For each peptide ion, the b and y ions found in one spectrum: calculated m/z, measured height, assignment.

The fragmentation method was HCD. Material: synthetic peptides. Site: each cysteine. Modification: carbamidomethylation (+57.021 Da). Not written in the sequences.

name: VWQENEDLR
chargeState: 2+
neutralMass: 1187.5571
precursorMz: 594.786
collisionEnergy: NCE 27
mz_values: [175.119, 286.155, 288.203, 403.230, 414.214, 452.212, 532.273, 543.256, 545.252, 646.315, 775.358, 903.417, 1089.496]
intensity_values: [50, 440, 300, 50, 70, 60, 40, 20, 190, 160, 430, 999, 60]
ann: ["y1", "b2", "y2", "y3", "b3", "y7^2", "y4", "b4", "y8^2", "y5", "y6", "y7", "y8"]

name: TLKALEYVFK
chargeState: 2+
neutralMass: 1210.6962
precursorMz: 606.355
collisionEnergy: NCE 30
mz_values: [147.113, 215.139, 294.181, 343.234, 393.250, 414.271, 499.289, 555.832, 556.313, 685.356, 798.440, 819.461, 869.477, 918.529, 997.572]
intensity_values: [859, 360, 450, 440, 310, 150, 999, 649, 330, 390, 769, 120, 769, 60, 999]
ann: ["y1", "b2", "y2", "b3", "y3", "b4", "y8^2", "y9^2", "y4", "y5", "y6", "b7", "y7", "b8", "y8"]

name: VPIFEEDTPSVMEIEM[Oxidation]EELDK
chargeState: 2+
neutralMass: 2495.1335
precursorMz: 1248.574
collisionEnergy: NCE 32
mz_values: [197.128, 262.140, 310.213, 375.224, 457.281, 504.266, 586.324, 633.309, 715.366, 780.344, 830.393, 909.387, 931.441, 1022.471, 1115.526, 1151.514, 1214.594, 1282.554, 1565.707, 1781.782, 1910.825]
intensity_values: [999, 180, 579, 220, 430, 210, 410, 250, 260, 260, 649, 300, 340, 280, 120, 110, 100, 380, 819, 180, 120]
ann: ["b2", "y2", "b3", "y3", "b4", "y4", "b5", "y5", "b6", "y6", "b7", "y7", "b8", "y8", "b10", "y9", "b11", "y10", "y13", "y15", "y16"]

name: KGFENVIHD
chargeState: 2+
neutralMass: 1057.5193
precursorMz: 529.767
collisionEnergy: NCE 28
mz_values: [134.045, 186.124, 271.104, 333.192, 384.188, 462.235, 463.248, 483.256, 576.278, 597.299, 675.346, 726.342, 788.430, 873.410, 930.432]
intensity_values: [10, 40, 999, 30, 130, 40, 709, 30, 30, 60, 140, 40, 589, 60, 250]
ann: ["y1", "b2", "y2", "b3", "y3", "b4", "b8^2", "y4", "b5", "y5", "b6", "y6", "b7", "y7", "y8"]

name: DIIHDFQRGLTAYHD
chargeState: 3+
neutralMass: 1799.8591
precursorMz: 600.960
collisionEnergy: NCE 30
mz_values: [134.045, 229.118, 240.134, 271.104, 342.202, 434.167, 479.261, 505.204, 513.262, 594.288, 598.315, 604.296, 606.252, 648.838, 661.810, 684.357, 730.339, 765.889, 786.881]
intensity_values: [310, 430, 50, 410, 50, 100, 60, 60, 40, 60, 60, 270, 40, 160, 500, 380, 999, 180, 420]
ann: ["y1", "b2", "b4^2", "y2", "b3", "y3", "b4", "y4", "b8^2", "b5", "b10^2", "y10^2", "y5", "b11^2", "y11^2", "b12^2", "y12^2", "b13^2", "y13^2"]

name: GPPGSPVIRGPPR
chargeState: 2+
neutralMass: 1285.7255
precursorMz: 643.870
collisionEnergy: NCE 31
mz_values: [155.081, 175.119, 252.134, 309.156, 369.224, 396.188, 426.246, 446.280, 489.796, 556.814, 566.833, 615.359, 705.393, 861.494, 891.552, 918.516, 1035.606, 1112.621, 1132.659]
intensity_values: [999, 624, 162, 112, 225, 362, 562, 325, 100, 87, 337, 450, 175, 337, 312, 200, 225, 225, 687]
ann: ["b2", "y1", "b3", "b4", "y3", "b5", "y4", "y8^2", "y9^2", "b12^2", "y11^2", "y12^2", "b8", "b9", "y8", "b10", "y10", "b12", "y11"]